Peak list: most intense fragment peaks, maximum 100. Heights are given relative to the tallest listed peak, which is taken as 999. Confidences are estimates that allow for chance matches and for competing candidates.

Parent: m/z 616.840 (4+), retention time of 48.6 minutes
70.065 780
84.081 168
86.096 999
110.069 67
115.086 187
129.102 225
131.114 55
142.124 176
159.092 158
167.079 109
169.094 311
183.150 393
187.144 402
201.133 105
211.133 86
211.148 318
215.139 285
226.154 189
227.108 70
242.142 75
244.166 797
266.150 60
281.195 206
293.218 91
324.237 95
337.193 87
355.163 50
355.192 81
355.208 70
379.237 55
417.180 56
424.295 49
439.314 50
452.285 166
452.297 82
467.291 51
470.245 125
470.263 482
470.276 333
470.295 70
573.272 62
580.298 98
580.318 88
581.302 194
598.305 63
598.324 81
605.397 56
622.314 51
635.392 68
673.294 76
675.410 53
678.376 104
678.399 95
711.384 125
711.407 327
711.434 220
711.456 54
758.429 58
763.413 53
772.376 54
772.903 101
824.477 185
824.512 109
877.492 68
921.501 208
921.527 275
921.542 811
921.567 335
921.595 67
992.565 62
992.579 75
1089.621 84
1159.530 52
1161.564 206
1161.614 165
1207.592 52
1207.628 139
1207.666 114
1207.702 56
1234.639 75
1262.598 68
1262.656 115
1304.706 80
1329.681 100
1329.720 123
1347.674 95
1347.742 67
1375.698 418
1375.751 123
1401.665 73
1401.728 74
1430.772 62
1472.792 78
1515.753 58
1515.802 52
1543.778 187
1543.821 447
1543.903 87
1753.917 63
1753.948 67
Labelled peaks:
244.17	y2
470.26	y4
598.32	y5
711.41	y6
824.48	y7
921.54	y8
992.58	y9
1089.62	y10
215.14	b2
573.27	b5
772.38	b7
1207.63	b11
1375.70	b13
1472.79	b14
1543.82	b15
1753.95	b17
129.10	y1-H2O
226.15	y2-H2O
355.19	y3-H2O
580.32	y5-H2O
581.30	y5-NH3
763.41	b15-H2O²⁺
187.14	a2
266.15	internal PAP
355.16	internal QPE
379.24	internal LPAP
70.07	imm P
84.08	imm K-NH3
86.10	imm L/I
110.07	imm H
159.09	imm W
Leading candidate: LTGDWQAHKGLPAPAPLLQPEPK (99%)
Theoretical neutral mass: 2463.3274 Da | Backbone bonds with an ion: 12 of 22 | Species: Streptomyces globisporus | Order not fixed by the main ion series: L1-T2, G3-W5, Q6-A7, H8-L11, P12-A13, P20-E21, P22-K23

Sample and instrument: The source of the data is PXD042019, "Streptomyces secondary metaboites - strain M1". Biological source: Streptomyces globisporus. Conditions of this sample: strain: M1 (rhizosphere isolate); material: mycelium (intracellular proteins); time: 3 days; extract: tryptic/Lys-C peptides of TCA-precipitated protein. Protease for the digest: trypsin. Spectrometer: TripleTOF 5600.